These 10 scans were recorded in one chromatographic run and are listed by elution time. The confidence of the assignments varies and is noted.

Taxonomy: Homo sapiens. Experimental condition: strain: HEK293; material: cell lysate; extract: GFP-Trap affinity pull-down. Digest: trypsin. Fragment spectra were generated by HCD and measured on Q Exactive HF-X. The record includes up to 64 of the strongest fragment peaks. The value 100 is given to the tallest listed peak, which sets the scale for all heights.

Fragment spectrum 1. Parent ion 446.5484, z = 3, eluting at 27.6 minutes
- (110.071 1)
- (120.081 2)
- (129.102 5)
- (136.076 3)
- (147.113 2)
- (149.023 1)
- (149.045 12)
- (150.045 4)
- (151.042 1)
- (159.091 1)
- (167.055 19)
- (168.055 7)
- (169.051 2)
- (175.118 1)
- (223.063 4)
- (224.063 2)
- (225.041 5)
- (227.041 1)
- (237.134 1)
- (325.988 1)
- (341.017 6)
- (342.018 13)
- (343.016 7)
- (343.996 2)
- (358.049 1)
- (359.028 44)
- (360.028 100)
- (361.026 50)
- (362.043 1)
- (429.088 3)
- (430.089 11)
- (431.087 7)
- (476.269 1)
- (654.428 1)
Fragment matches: [(147.113, "y1"), (129.102, "y1-H2O")]
Best candidate: RDLMACAQTGSGK
Confidence: uncertain

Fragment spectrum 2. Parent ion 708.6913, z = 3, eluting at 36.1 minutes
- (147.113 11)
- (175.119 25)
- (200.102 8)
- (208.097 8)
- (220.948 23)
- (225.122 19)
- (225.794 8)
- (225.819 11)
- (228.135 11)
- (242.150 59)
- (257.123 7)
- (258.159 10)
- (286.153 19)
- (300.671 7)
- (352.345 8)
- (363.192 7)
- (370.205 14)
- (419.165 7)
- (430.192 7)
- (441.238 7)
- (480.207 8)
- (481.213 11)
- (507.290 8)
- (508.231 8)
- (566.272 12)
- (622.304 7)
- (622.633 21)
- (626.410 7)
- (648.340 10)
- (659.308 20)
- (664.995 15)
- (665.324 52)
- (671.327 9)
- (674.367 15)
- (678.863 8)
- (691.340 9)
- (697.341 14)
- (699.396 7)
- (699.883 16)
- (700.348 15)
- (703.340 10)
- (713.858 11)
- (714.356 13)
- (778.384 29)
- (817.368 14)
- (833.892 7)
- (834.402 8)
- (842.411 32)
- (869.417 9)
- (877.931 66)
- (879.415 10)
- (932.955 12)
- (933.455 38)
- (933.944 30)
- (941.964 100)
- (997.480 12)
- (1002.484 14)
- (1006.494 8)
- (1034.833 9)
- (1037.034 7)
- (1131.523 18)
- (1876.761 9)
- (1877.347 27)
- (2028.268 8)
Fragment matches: [(175.119, "y1"), (363.192, "y5++"), (648.340, "y10++"), (713.858, "y11++"), (778.384, "y12++"), (842.411, "y13++"), (877.931, "y14++"), (941.964, "y15++"), (242.150, "b2"), (370.205, "b3"), (441.238, "b4"), (700.348, "b12++"), (286.153, "y2-NH3"), (833.892, "y13-NH3++"), (869.417, "y14-NH3++"), (932.955, "y15-H2O++"), (933.455, "y15-NH3++"), (997.480, "y16-NH3++"), (225.122, "b2-NH3"), (691.340, "b12-H2O++"), (834.402, "b14-NH3++"), (200.102, "internal-QA"), (257.123, "internal-QQ"), (714.356, "y11++ M+1")]
Best candidate: LQQAQEMLKEAEERHQR
Confidence: secure

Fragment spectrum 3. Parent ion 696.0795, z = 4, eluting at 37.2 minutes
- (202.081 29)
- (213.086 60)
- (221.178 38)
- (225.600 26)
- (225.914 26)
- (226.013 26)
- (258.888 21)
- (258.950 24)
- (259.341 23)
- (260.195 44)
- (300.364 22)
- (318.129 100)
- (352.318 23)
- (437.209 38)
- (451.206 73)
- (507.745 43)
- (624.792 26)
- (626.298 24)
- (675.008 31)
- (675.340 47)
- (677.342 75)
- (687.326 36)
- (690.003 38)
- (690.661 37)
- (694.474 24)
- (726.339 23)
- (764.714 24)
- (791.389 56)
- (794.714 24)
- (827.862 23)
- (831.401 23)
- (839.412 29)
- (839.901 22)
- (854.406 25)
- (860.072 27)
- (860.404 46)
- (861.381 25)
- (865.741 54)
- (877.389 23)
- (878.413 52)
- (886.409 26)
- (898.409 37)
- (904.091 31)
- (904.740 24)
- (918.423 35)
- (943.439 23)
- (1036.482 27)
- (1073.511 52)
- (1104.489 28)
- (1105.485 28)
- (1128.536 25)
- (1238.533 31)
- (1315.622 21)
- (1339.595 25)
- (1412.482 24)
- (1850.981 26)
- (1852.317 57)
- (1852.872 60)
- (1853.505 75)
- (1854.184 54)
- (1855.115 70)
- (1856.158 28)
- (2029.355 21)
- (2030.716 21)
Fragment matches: [(260.195, "y2"), (677.342, "y6"), (791.389, "y7"), (878.413, "y8"), (1036.482, "y10"), (1238.533, "y12"), (1339.595, "y13"), (839.412, "y16++"), (764.714, "y21+++"), (865.741, "y24+++"), (904.091, "y25+++"), (1104.489, "b10"), (860.404, "y8-H2O"), (861.381, "y8-NH3"), (1105.485, "y11-H2O"), (943.439, "b18-H2O++")]
Best candidate: ADSTDIRSEEPLKTDSSASNSNSELK
Confidence: probable

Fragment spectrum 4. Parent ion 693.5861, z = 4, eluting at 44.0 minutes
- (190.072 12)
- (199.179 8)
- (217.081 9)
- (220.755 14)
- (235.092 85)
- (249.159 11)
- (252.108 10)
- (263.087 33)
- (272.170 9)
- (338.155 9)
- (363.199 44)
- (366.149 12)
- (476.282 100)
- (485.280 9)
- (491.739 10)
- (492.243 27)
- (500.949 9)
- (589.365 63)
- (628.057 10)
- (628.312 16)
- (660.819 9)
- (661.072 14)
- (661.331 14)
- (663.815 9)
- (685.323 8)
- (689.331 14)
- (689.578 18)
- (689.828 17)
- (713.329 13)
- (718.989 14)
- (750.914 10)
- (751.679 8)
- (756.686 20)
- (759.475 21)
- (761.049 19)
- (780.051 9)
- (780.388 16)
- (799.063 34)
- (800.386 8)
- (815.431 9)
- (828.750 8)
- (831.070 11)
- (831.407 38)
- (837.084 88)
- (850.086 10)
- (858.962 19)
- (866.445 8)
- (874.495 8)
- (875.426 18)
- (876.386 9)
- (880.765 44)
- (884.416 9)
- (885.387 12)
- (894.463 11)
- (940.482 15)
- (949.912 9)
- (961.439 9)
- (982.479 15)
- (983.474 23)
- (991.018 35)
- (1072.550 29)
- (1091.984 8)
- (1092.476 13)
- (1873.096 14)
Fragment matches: [(363.199, "y3"), (476.282, "y4"), (589.365, "y5"), (759.475, "y7"), (874.495, "y8"), (750.914, "y13++"), (500.949, "y13+++"), (858.962, "y15++"), (940.482, "y16++"), (991.018, "y17++"), (1072.550, "y18++"), (761.049, "y19+++"), (780.051, "y20+++"), (799.063, "y21+++"), (837.084, "y22+++"), (880.765, "y23+++"), (263.087, "b2"), (1091.984, "b19++"), (235.092, "a2"), (689.331, "precursor-NH3++++"), (217.081, "internal-SE"), (252.108, "internal-GGH"), (366.149, "internal-NGGH"), (689.578, "precursor-NH3++++ M+1"), (689.828, "precursor-NH3++++ M+2"), (780.388, "y20+++ M+1")]
Best candidate: MMNGGHYTYSENRVEKDGLILTSR
Confidence: secure

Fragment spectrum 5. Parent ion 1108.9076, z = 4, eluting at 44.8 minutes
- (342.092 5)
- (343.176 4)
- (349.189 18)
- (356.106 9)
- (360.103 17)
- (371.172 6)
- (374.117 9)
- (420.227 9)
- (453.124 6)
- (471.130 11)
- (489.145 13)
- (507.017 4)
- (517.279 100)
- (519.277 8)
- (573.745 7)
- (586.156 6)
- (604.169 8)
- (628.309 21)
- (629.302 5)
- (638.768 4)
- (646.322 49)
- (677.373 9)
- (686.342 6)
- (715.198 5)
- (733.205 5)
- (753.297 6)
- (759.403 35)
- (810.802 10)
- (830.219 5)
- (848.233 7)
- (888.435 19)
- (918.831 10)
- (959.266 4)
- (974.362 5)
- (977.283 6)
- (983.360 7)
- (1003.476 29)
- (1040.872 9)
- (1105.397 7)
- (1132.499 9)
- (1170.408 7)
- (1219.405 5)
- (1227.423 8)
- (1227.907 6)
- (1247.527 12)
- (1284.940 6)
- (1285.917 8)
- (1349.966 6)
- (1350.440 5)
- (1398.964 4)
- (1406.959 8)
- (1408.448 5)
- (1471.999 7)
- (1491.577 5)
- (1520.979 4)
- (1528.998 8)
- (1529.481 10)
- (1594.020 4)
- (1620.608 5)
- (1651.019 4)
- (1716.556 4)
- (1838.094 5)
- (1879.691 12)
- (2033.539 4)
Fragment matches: [(349.189, "y3"), (420.227, "y4"), (517.279, "y5"), (646.322, "y6"), (759.403, "y7"), (888.435, "y8"), (1003.476, "y9"), (1132.499, "y10"), (1247.527, "y11"), (1491.577, "y13"), (686.342, "b6"), (573.745, "b10++"), (753.297, "b13++"), (1620.608, "b14"), (810.802, "b14++"), (918.831, "b16++"), (983.360, "b17++"), (1040.872, "b18++"), (1105.397, "b19++"), (1227.423, "b21++"), (1284.940, "b22++"), (1406.959, "b24++"), (1528.998, "b26++"), (1651.019, "b28++"), (628.309, "y6-H2O"), (629.302, "y6-NH3"), (974.362, "b17-H2O++"), (342.092, "internal-EDD-H2O"), (356.106, "internal-DEE-H2O"), (360.103, "internal-EDD"), (371.172, "internal-PAAM"), (374.117, "internal-DEE"), (489.145, "internal-EEDD")]
Best candidate: NAKKEDSDEEEDDDSEEDEEDDEDEDEDEDEIEPAAMK
Confidence: secure

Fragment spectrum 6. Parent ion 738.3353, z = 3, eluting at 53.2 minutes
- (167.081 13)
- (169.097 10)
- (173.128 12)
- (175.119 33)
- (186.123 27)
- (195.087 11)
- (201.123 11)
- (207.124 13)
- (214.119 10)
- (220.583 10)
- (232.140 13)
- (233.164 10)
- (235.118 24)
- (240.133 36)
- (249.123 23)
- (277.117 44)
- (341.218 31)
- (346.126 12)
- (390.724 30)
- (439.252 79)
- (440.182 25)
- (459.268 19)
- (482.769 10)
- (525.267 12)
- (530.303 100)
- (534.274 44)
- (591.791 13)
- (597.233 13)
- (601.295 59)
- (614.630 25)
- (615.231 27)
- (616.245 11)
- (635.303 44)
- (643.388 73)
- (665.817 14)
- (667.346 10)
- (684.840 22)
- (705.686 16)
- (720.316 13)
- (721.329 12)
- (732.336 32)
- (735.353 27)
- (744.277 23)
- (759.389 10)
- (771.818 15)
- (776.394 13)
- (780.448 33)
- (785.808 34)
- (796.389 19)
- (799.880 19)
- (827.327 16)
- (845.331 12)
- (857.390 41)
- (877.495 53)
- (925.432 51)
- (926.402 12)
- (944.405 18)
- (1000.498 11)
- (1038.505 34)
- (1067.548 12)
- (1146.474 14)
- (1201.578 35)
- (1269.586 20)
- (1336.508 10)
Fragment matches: [(175.119, "y1"), (232.140, "y2"), (459.268, "y4"), (530.303, "y5"), (643.388, "y6"), (780.448, "y7"), (390.724, "y7++"), (877.495, "y8"), (439.252, "y8++"), (482.769, "y9++"), (1067.548, "y10"), (534.274, "y10++"), (591.791, "y11++"), (1269.586, "y12"), (635.303, "y12++"), (684.840, "y13++"), (735.353, "y14++"), (799.880, "y15++"), (857.390, "y16++"), (614.630, "y17+++"), (744.277, "b6"), (845.331, "b7"), (944.405, "b8"), (1146.474, "b10"), (1336.508, "b12"), (785.808, "b14++"), (525.267, "y10-H2O++"), (597.233, "b5-H2O"), (827.327, "b7-H2O"), (926.402, "b8-H2O"), (616.245, "b11-H2O++"), (732.336, "precursor-H2O+++"), (173.128, "internal-TV-CO"), (201.123, "internal-TV"), (207.124, "internal-PH-CO"), (235.118, "internal-PH"), (346.126, "internal-DET")]
Best candidate: [Gln->pyro-Glu]-QMEKDETVSDCSPHIANIGR
Confidence: secure

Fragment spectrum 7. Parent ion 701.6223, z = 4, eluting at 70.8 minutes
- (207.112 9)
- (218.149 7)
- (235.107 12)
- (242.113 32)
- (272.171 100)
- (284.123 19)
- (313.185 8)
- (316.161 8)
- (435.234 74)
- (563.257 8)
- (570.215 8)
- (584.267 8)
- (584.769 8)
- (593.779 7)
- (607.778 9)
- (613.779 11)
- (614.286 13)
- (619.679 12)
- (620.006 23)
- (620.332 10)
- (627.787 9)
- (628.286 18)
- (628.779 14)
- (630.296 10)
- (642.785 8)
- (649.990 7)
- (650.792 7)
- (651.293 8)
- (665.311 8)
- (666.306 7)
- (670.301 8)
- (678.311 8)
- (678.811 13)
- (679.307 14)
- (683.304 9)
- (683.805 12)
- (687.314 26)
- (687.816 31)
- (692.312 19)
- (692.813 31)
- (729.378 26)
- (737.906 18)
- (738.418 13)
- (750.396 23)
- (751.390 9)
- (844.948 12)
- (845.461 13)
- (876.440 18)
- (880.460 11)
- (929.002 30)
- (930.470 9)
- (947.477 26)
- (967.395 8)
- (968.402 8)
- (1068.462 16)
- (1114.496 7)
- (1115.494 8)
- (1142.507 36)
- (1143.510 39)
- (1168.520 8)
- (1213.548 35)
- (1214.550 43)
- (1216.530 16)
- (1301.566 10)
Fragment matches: [(218.149, "y2"), (737.906, "y14++"), (844.948, "y16++"), (880.460, "y17++"), (929.002, "y18++"), (619.679, "y18+++"), (630.296, "b6"), (729.378, "b7"), (876.440, "b8"), (947.477, "b9"), (1213.548, "b12-NH3"), (1214.550, "b12-NH3 M+1")]
Best candidate: KLGNNCVFAPADVTSEKDVQTALALAK
Confidence: probable

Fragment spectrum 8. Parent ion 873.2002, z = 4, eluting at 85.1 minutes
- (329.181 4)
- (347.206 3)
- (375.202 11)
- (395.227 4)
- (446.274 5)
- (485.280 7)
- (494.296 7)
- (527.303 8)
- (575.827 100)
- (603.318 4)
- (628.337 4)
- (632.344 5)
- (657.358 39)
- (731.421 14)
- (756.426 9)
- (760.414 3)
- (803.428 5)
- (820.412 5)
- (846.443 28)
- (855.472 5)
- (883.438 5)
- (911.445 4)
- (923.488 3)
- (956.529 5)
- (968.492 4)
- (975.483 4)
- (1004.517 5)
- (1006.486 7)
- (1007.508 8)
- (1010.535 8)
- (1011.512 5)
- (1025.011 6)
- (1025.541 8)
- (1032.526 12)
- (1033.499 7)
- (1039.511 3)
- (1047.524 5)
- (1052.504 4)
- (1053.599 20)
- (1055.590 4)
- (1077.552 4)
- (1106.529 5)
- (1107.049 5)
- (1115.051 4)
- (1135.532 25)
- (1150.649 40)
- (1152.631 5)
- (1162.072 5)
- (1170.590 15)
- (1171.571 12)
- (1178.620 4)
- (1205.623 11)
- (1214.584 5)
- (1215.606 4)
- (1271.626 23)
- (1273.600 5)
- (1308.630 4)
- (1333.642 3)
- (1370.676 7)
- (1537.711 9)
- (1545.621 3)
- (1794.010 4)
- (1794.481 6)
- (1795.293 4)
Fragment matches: [(657.358, "y7"), (329.181, "y7++"), (756.426, "y8"), (956.529, "y10"), (1053.599, "y11"), (527.303, "y11++"), (1150.649, "y12"), (575.827, "y12++"), (485.280, "b4"), (632.344, "b5"), (731.421, "b6"), (846.443, "b7"), (1032.526, "b8"), (1135.532, "b9"), (1333.642, "b11"), (1537.711, "b13"), (911.445, "b16++"), (1025.011, "b18++"), (1170.590, "b20++"), (1214.584, "b10-H2O"), (1162.072, "b20-NH3++"), (375.202, "internal-QFV"), (395.227, "internal-PPTV"), (494.296, "internal-PPTVV")]
Best candidate: RSIQFVDWCPTGFKVGINYQPPTVVPGGDLAK
Confidence: probable

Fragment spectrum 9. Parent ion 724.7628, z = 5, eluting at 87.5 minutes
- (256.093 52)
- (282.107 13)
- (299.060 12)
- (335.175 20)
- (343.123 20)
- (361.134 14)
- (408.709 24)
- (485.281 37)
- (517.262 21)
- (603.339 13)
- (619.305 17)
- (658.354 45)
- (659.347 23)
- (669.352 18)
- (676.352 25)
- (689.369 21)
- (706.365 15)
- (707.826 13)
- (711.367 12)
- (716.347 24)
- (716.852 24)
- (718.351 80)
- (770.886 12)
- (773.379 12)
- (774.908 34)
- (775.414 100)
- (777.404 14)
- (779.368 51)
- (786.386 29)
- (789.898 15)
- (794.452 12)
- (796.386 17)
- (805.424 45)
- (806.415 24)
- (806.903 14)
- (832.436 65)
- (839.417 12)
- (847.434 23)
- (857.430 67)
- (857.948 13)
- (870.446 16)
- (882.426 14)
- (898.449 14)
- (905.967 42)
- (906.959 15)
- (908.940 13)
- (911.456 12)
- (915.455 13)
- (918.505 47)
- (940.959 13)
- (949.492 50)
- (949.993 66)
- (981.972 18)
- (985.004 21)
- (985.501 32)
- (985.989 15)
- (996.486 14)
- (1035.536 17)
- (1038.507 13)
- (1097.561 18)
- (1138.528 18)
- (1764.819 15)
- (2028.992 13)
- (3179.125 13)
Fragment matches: [(676.352, "y6"), (779.368, "y7"), (796.386, "y14++"), (981.972, "y17++"), (1038.507, "y18++"), (669.352, "b5"), (335.175, "b5++"), (408.709, "b6++"), (716.347, "b12++"), (2028.992, "b17"), (882.426, "b22+++"), (658.354, "y6-H2O"), (659.347, "y6-NH3"), (707.826, "b12-NH3++"), (716.852, "b12++ M+1")]
Best candidate: IRFHDFLGDSWGILFSHPRDFTPVCTTELGR
Confidence: probable

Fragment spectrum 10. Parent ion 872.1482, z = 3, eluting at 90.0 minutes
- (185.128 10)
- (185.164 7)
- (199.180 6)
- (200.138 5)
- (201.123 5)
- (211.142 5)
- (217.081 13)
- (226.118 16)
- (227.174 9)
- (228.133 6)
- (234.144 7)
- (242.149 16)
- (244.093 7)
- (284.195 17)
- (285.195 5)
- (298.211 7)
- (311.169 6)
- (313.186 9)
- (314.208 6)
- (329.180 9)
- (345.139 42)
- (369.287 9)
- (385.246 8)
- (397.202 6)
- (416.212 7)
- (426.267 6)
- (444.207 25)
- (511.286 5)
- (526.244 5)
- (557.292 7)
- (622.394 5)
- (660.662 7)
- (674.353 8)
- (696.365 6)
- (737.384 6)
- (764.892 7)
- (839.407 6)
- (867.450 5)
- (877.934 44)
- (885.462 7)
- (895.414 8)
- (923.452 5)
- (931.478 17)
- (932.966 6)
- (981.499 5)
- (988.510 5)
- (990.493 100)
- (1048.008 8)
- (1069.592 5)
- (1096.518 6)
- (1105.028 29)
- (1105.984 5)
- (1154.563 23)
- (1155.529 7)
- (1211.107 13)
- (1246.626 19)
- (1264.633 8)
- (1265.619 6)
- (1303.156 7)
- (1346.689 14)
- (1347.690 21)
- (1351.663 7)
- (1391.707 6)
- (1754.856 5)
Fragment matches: [(737.384, "y6"), (923.452, "y8"), (1264.633, "y11"), (1351.663, "y12"), (931.478, "y17++"), (242.149, "b3"), (313.186, "b4"), (426.267, "b5"), (1246.626, "y11-H2O"), (622.394, "b7-H2O")]
Best candidate: AVAALLTIPEVGKSPIMADFSSQIR
Confidence: probable